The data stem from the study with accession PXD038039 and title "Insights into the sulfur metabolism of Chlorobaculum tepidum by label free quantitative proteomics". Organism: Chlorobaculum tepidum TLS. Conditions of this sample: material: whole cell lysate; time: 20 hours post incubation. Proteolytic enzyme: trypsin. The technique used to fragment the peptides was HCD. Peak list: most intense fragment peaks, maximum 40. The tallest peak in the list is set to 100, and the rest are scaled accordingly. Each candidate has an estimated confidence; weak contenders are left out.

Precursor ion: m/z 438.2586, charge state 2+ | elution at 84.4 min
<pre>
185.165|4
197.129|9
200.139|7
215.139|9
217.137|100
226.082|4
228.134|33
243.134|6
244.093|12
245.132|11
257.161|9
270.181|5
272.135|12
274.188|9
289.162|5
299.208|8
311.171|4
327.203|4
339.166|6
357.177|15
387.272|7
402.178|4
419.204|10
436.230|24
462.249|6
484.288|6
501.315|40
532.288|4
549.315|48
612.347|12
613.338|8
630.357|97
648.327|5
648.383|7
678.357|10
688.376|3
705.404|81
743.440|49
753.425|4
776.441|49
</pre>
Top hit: VAGVIFNR [confident]
Intensity explained: 40% | Cleavages seen: 6 of 7 | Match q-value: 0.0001 | Protein: Cobyrinate a,c-diamide synthase (cbiA-1, Q8KDW5) | Organism: Chlorobaculum tepidum | Measured neutral mass: 874.503 Da
Peak annotations: y2 289.162 | y3 436.230 | y4 549.315 | y5 648.383 | y6 705.404 | y7 776.441 | b3 228.134 | b4 327.203 | y2-NH3 272.135 | y3-NH3 419.204 | y4-NH3 532.288 | y6-NH3 688.376 | a3 200.139 | a4 299.208 | int. GVI 270.181
Another precursor seems to contribute: MLENIVR, 2+, precursor 437.74. Ions: b2 245.132 | y2 274.188 | y3 387.272 | y4 501.315 | y5 630.357 | y6 743.440